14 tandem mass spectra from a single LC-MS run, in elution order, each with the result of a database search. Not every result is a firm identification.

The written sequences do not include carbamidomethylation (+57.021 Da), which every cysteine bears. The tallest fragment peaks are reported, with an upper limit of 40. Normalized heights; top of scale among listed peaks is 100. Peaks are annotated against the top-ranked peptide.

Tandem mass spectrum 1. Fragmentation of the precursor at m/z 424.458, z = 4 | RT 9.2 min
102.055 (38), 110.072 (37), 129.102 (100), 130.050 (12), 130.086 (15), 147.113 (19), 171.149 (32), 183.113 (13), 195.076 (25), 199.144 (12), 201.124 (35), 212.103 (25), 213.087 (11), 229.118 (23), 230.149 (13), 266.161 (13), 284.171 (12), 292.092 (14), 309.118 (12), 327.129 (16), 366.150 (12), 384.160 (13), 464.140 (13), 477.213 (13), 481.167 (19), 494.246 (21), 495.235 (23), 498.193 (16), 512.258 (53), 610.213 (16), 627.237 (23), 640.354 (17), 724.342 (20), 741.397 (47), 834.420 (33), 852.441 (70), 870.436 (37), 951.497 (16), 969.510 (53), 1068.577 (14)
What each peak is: 102.055 -> immonium E, 110.072 -> immonium H, 129.102 -> y1-H2O, 130.086 -> y1-NH3, 147.113 -> y1, 171.149 -> internal VV-CO, 195.076 -> b2-NH3, 199.144 -> internal VV, 201.124 -> internal EV-CO, 212.103 -> b2, 229.118 -> internal EV, 230.149 -> internal TK, 266.161 -> y2-H2O, 284.171 -> y2, 309.118 -> b3-NH3, 327.129 -> internal PNN[Deamidated], 366.150 -> internal GGNH, 481.167 -> b5-NH3, 498.193 -> b5, 512.258 -> y5, 610.213 -> b6-NH3, 627.237 -> b6, 640.354 -> y6, 741.397 -> y7, 870.436 -> y8, 951.497 -> y9-H2O, 969.510 -> y9, 1068.577 -> y10
Best hit: NPNN[Deamidated]GEVVETKGGNHK, 55% or NPN[Deamidated]NGEVVETKGGNHK, 40%
From protein: MvaT DNA-binding domain-containing protein (PA2667, Q9I0H1)
Protein positions: 82-97
Neutral mass: 1693.803 Da

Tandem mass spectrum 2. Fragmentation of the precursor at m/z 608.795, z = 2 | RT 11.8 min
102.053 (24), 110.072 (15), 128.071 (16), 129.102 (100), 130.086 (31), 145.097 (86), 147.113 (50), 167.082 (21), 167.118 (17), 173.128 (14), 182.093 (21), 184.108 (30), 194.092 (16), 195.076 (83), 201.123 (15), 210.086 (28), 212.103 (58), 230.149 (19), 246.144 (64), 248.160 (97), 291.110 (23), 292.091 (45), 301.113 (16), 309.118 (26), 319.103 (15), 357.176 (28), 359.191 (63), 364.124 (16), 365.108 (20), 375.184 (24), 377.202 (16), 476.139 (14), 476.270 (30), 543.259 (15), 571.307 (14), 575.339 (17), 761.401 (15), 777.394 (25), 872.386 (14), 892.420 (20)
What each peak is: 102.053 -> immonium E, 129.102 -> y1-H2O, 130.086 -> y1-NH3, 147.113 -> y1, 184.108 -> a2, 194.092 -> b2-H2O, 195.076 -> b2-NH3, 212.103 -> b2, 230.149 -> y2-H2O, 248.160 -> y2, 301.113 -> internal ENG, 359.191 -> y3-H2O, 377.202 -> y3, 476.270 -> y4, 575.339 -> y5, 761.401 -> y7
Best hit: NPENGEVVETK via the M+1 peak, 75% or NPEN[Deamidated]GEVVETK, 15%
From protein: Putative DNA binding protein (A0A7L9EGR2)
Protein positions: 85-95
Neutral mass: 1215.575 Da (M+1 peak)

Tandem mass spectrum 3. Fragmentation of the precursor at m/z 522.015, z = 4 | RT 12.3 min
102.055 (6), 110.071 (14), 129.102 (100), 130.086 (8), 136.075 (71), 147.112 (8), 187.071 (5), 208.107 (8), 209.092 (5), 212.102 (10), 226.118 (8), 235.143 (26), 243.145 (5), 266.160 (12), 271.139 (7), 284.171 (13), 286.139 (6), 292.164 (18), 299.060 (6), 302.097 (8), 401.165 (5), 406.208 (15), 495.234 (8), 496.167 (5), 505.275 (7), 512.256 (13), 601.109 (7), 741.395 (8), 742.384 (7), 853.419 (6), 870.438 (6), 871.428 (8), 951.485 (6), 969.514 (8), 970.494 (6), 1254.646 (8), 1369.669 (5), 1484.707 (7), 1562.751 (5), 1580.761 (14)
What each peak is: 102.055 -> immonium E, 110.071 -> immonium H, 129.102 -> y1-H2O, 130.086 -> y1-NH3, 136.075 -> immonium Y, 147.112 -> y1, 187.071 -> internal GE, 212.102 -> internal NP, 235.143 -> a2, 243.145 -> internal KN, 266.160 -> y2-H2O, 284.171 -> y2, 286.139 -> internal GEV, 292.164 -> internal YK, 302.097 -> internal N[Deamidated]GE, 401.165 -> internal N[Deamidated]GEV, 406.208 -> internal YKN, 505.275 -> b4, 512.256 -> y5, 741.395 -> y7, 853.419 -> y8-NH3, 870.438 -> y8, 969.514 -> y9, 1254.646 -> y12, 1369.669 -> y13, 1562.751 -> y15-H2O, 1580.761 -> y15
Best hit: VYKNPNN[Deamidated]GEVVETKGGNHK, 70% or VYKNPN[Deamidated]NGEVVETKGGNHK, 5%
Neutral mass: 2084.031 Da

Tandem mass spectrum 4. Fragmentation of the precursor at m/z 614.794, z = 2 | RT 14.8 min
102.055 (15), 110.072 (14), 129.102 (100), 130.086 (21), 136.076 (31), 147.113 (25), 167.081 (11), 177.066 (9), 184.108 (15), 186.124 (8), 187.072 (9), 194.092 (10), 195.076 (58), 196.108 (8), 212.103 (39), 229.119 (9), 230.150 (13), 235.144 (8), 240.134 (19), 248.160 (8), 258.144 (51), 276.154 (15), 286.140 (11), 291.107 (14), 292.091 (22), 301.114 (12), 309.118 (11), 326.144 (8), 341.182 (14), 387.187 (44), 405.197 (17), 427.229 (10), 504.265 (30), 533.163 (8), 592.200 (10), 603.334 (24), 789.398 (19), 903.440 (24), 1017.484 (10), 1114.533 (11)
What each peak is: 102.055 -> immonium E, 129.102 -> y1-H2O, 130.086 -> y1-NH3, 147.113 -> y1, 184.108 -> a2, 187.072 -> internal GE, 194.092 -> b2-H2O, 195.076 -> b2-NH3, 212.103 -> b2, 229.119 -> internal EV, 258.144 -> y2-H2O, 276.154 -> y2, 286.140 -> internal GEV, 301.114 -> internal NGE, 309.118 -> b3-NH3, 326.144 -> b3, 387.187 -> y3-H2O, 405.197 -> y3, 504.265 -> y4, 603.334 -> y5, 789.398 -> y7, 903.440 -> y8, 1017.484 -> y9, 1114.533 -> y10
Best hit: NPNNGEVVET[Formyl]K, 85%
Modifications: formylation on T10
Explained intensity: 74%
Bond coverage: 9 of 10
From protein: MvaT DNA-binding domain-containing protein (PA2667, Q9I0H1)
Protein positions: 82-92
Neutral mass: 1227.573 Da

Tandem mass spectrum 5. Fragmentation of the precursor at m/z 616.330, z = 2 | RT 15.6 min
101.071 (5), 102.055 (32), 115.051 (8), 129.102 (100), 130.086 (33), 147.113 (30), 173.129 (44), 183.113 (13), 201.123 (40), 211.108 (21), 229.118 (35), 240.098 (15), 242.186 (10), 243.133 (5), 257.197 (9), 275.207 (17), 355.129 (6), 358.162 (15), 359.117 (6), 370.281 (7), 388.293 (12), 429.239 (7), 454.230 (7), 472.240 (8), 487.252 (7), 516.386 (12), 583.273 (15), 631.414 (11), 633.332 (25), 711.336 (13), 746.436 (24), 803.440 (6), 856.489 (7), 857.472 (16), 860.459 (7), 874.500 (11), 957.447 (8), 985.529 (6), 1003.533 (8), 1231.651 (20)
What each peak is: 101.071 -> immonium Q, 102.055 -> immonium E, 129.102 -> y1-H2O, 130.086 -> y1-NH3, 147.113 -> y1, 201.123 -> a2, 211.108 -> b2-H2O, 229.118 -> b2, 242.186 -> internal KL, 243.133 -> internal LE, 257.197 -> y2-H2O, 275.207 -> y2, 358.162 -> b3, 359.117 -> internal QDD, 370.281 -> y3-H2O, 388.293 -> y3, 429.239 -> y7-NH3²⁺, 472.240 -> internal DDKL, 516.386 -> y4, 631.414 -> y5, 746.436 -> y6, 856.489 -> y7-H2O, 857.472 -> y7-NH3, 874.500 -> y7, 957.447 -> b8, 985.529 -> y8-H2O, 1003.533 -> y8, 1231.651 -> precursor
Best hit: [Formyl]-SLEQDDKLKK, 80% or S[Formyl]LEQDDKLKK, 10%
From protein: MvaT (mvaT, Q9HW86)
Protein positions: 23-32
Neutral mass: 1230.645 Da

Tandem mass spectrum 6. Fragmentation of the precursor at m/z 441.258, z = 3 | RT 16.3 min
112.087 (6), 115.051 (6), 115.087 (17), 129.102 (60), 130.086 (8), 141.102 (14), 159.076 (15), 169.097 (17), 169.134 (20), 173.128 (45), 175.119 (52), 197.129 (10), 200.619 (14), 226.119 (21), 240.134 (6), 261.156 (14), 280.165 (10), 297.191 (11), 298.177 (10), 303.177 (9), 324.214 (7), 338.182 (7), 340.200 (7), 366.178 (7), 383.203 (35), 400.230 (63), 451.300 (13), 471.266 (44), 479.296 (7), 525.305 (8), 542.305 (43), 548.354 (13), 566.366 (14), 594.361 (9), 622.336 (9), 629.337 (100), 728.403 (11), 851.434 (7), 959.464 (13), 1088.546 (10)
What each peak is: 112.087 -> immonium R-NH3, 141.102 -> internal AP-CO, 159.076 -> internal SA, 169.097 -> internal AP, 169.134 -> internal PV-CO, 175.119 -> y1, 197.129 -> internal PV, 200.619 -> y3²⁺, 226.119 -> internal PQ, 240.134 -> internal AAP, 280.165 -> b3-NH3, 297.191 -> b3, 298.177 -> internal PVT, 303.177 -> y2, 383.203 -> y3-NH3, 400.230 -> y3, 471.266 -> y4, 542.305 -> y5, 566.366 -> a6, 594.361 -> b6, 629.337 -> y6, 728.403 -> y7
Best hit: PKAPVTVSAAPQR, 95%
Modifications: none
Explained intensity: 67%
Bond coverage: 8 of 12
From protein: MvaT DNA-binding domain-containing protein (PA2667, Q9I0H1)
Protein positions: 60-72
Neutral mass: 1320.752 Da

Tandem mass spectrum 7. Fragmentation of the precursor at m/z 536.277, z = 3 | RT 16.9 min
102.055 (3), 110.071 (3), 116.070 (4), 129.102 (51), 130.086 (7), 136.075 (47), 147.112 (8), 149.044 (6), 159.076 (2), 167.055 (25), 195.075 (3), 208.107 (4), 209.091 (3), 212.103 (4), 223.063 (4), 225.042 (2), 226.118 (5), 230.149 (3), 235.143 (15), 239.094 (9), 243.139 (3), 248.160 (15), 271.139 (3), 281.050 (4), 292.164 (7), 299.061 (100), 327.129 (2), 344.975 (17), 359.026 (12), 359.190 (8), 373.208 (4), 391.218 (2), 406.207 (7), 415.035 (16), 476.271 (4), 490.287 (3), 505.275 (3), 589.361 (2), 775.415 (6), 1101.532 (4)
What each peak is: 102.055 -> immonium E, 116.070 -> y2-NH3²⁺, 129.102 -> y1-H2O, 130.086 -> y1-NH3, 136.075 -> immonium Y, 147.112 -> y1, 230.149 -> y2-H2O, 235.143 -> a2, 248.160 -> y2, 359.190 -> y3-H2O, 406.207 -> internal YKN, 476.271 -> y4, 505.275 -> b4, 1101.532 -> y10
Best hit: VYKNPENGEVVETK via the M+1 peak, 90%
Modifications: none
Explained intensity: 41%
Bond coverage: 4 of 13
From protein: Putative DNA binding protein (A0A7L9EGR2)
Protein positions: 82-95
Neutral mass: 1605.809 Da (M+1 peak)

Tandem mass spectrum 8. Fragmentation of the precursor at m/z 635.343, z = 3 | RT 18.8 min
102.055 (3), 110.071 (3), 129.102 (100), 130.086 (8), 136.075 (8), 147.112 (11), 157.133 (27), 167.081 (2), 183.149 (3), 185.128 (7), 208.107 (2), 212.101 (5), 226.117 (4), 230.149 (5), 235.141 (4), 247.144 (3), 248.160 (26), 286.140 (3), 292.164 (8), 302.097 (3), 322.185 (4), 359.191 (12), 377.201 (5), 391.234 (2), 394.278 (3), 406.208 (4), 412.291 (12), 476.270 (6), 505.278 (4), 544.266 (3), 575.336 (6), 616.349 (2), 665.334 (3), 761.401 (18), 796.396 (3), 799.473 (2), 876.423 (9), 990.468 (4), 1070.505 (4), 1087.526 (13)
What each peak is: 102.055 -> immonium E, 129.102 -> y1-H2O, 130.086 -> y1-NH3, 136.075 -> immonium Y, 147.112 -> y1, 157.133 -> a2, 185.128 -> b2, 212.101 -> internal NP, 230.149 -> y2-H2O, 248.160 -> y2, 286.140 -> internal GEV, 292.164 -> internal YK, 302.097 -> internal N[Deamidated]GE, 359.191 -> y3-H2O, 377.201 -> y3, 391.234 -> internal KVY, 394.278 -> b4-H2O, 406.208 -> internal YKN, 412.291 -> b4, 476.270 -> y4, 505.278 -> internal VYKN, 544.266 -> y10²⁺, 575.336 -> y5, 665.334 -> b12²⁺, 761.401 -> y7, 796.396 -> y14²⁺, 799.473 -> b7-H2O, 876.423 -> y8, 990.468 -> y9, 1070.505 -> y10-NH3, 1087.526 -> y10
Best hit: ALKVYKNPNN[Deamidated]GEVVETK, 98%
Modifications: deamidation on N10
Explained intensity: 92%
Bond coverage: 12 of 16
From protein: MvaT DNA-binding domain-containing protein (PA2667, Q9I0H1)
Protein positions: 76-92
Neutral mass: 1903.007 Da

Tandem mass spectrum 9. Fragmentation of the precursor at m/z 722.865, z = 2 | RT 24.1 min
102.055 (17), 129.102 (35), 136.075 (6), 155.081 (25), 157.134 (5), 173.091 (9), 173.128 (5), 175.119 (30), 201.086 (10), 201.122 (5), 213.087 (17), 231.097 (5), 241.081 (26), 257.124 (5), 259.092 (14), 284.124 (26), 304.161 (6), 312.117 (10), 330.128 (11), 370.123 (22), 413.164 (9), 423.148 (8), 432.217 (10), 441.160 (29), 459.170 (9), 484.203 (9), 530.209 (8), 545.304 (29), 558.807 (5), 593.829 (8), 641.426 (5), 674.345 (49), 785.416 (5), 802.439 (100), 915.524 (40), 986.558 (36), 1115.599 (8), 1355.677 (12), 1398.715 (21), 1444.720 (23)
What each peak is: 102.055 -> immonium E, 173.091 -> a2, 175.119 -> y1, 201.086 -> b2, 213.087 -> internal TE-H2O, 231.097 -> internal TE, 241.081 -> internal EE-H2O, 259.092 -> internal EE, 304.161 -> y2, 312.117 -> b3-H2O, 330.128 -> b3, 432.217 -> y3, 441.160 -> b4-H2O, 459.170 -> b4, 530.209 -> b5, 545.304 -> y4, 674.345 -> y5, 785.416 -> y6-NH3, 802.439 -> y6, 915.524 -> y7, 986.558 -> y8, 1115.599 -> y9, 1444.720 -> precursor
Best hit: [Formyl]-ATEEAIKELQER, 50% or AT[Formyl]EEAIKELQER, 20%
Neutral mass: 1443.715 Da

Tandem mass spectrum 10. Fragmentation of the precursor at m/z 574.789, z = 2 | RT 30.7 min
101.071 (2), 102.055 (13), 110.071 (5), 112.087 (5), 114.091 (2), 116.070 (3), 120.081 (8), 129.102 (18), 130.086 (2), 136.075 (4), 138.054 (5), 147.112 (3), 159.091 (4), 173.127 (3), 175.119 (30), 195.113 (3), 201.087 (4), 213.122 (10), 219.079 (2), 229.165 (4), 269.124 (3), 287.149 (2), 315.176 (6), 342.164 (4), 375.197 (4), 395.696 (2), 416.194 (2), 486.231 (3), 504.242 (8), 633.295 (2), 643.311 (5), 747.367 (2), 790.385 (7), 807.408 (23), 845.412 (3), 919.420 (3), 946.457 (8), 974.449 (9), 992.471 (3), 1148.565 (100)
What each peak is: 102.055 -> immonium E, 112.087 -> immonium R-NH3, 114.091 -> a1, 120.081 -> immonium F, 175.119 -> y1, 195.113 -> b2-H2O, 213.122 -> b2, 342.164 -> b3, 375.197 -> y3, 395.696 -> y6-NH3²⁺, 486.231 -> y4-H2O, 504.242 -> y4, 643.311 -> y5-NH3, 790.385 -> y6-NH3, 807.408 -> y6, 845.412 -> b7, 919.420 -> y7-NH3, 946.457 -> a8, 974.449 -> b8, 1148.565 -> precursor
Best hit: [Formyl]-LAEFREAER, 90%
Modifications: formylation on the N-terminus
Explained intensity: 76%
Bond coverage: 6 of 8
From protein: MvaT DNA-binding domain-containing protein (PA2667, Q9I0H1)
Protein positions: 4-12
Neutral mass: 1147.563 Da

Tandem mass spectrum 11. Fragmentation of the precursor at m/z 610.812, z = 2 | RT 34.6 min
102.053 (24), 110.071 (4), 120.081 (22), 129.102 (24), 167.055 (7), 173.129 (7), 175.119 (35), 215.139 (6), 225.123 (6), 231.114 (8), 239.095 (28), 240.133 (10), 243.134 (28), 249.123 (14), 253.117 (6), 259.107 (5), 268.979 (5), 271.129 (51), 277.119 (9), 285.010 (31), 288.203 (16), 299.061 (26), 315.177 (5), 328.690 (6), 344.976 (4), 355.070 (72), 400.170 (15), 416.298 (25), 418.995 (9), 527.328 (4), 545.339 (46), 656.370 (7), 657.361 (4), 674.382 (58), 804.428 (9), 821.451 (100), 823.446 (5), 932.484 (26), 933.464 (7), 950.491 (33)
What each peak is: 120.081 -> immonium F, 175.119 -> y1, 243.134 -> a2, 249.123 -> internal EF-CO, 253.117 -> b2-H2O, 259.107 -> internal EF-H2O, 271.129 -> b2, 277.119 -> internal EF, 288.203 -> y2, 328.690 -> y5-H2O²⁺, 400.170 -> b3, 416.298 -> y3, 527.328 -> y4-H2O, 545.339 -> y4, 656.370 -> y5-H2O, 657.361 -> y5-NH3, 674.382 -> y5, 804.428 -> y6-NH3, 821.451 -> y6, 932.484 -> y7-H2O, 933.464 -> y7-NH3, 950.491 -> y7
Best hit: [Formyl]-ELEFEEKLR, 90%
Modifications: formylation on the N-terminus
Explained intensity: 65%
Bond coverage: 7 of 8
From protein: MvaT (mvaT, Q9HW86)
Protein positions: 33-41
Neutral mass: 1219.609 Da

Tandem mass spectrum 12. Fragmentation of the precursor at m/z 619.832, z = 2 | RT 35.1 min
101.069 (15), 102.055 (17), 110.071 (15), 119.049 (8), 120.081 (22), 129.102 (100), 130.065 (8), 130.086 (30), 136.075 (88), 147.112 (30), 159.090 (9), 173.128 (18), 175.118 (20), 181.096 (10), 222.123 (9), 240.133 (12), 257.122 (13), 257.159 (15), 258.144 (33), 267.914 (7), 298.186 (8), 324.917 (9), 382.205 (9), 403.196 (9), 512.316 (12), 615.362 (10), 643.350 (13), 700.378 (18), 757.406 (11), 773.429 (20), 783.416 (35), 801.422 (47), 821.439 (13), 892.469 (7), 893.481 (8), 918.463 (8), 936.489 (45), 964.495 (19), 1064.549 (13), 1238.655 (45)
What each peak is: 101.069 -> immonium Q, 129.102 -> y1-H2O, 130.086 -> y1-NH3, 136.075 -> immonium Y, 147.112 -> y1, 257.159 -> y2-H2O, 258.144 -> y2-NH3, 298.186 -> b2, 382.205 -> b3-NH3, 403.196 -> internal TLMG, 512.316 -> b4, 615.362 -> a5, 643.350 -> b5, 700.378 -> b6, 773.429 -> a7, 783.416 -> b7-H2O, 801.422 -> b7, 936.489 -> a8, 964.495 -> b8, 1238.655 -> precursor
Best hit: [Formyl]-LRTLMGTYQK, 80%
Neutral mass: 1237.649 Da

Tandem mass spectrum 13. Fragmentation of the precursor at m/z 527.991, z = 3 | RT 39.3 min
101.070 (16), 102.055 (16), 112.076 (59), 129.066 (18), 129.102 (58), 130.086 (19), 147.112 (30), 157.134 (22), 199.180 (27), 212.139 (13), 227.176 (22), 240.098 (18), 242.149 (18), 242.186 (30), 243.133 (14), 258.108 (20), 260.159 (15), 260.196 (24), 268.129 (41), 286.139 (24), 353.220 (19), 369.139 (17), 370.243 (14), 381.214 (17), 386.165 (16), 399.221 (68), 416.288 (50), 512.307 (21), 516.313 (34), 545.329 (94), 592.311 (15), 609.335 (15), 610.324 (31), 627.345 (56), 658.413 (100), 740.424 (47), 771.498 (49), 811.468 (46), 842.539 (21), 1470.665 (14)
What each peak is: 101.070 -> immonium Q, 102.055 -> immonium E, 129.102 -> y1-H2O, 130.086 -> y1-NH3, 147.112 -> y1, 199.180 -> internal LL-CO, 227.176 -> internal LL, 240.098 -> internal QE-H2O, 242.149 -> internal LQ, 242.186 -> b2, 243.133 -> internal LE, 258.108 -> internal QE, 260.196 -> y2, 268.129 -> internal EK[Formyl]-H2O, 286.139 -> internal EK[Formyl], 353.220 -> b3-NH3, 370.243 -> b3, 381.214 -> internal LEK[Formyl]-H2O, 386.165 -> internal QEQ, 399.221 -> internal LEK[Formyl], 416.288 -> y3, 512.307 -> internal LLEK[Formyl], 545.329 -> y4, 609.335 -> b5-H2O, 610.324 -> b5-NH3, 627.345 -> b5, 658.413 -> y5, 740.424 -> b6, 771.498 -> y6, 811.468 -> b7, 842.539 -> y7
Best hit: KLQEQLALLEK[Formyl]LK, 90%
Modifications: formylation on K11
Explained intensity: 83%
Bond coverage: 10 of 12
From protein: MvaT DNA-binding domain-containing protein (PA2667, Q9I0H1)
Protein positions: 13-25
Neutral mass: 1580.951 Da

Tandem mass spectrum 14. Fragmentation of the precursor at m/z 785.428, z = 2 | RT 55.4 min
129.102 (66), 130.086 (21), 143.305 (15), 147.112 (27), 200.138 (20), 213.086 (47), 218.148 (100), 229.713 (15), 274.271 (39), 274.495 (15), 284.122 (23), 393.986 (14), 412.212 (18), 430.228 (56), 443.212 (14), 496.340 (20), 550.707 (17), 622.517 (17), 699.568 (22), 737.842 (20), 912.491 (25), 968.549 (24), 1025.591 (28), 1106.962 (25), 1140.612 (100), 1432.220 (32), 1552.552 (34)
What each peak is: 129.102 -> y1-H2O, 130.086 -> y1-NH3, 147.112 -> y1, 200.138 -> y2-H2O, 213.086 -> internal DP, 218.148 -> y2, 284.122 -> internal PDA, 412.212 -> y4-H2O, 430.228 -> y4, 1025.591 -> b9, 1140.612 -> b10
Best hit: [Formyl]-SLRDVISLLDPDAK, 10% or SLRDVIS[Formyl]LLDPDAK, 10% or S[Formyl]LRDVISLLDPDAK, 10%
Neutral mass: 1568.841 Da

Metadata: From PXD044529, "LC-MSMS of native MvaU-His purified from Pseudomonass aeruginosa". Species: Pseudomonas aeruginosa PAO1. Phosphorylation sites of chromosomally His-tagged MvaU were determined in Pseudomonas aeruginosa MPAO1 overexpressing components of the KKP prophage module. The question is how the kinases PfkA and PfkB and the phosphatase PfpC change MvaU phosphorylation. Digestion of the proteins employed trypsin. Acquired on Q Exactive.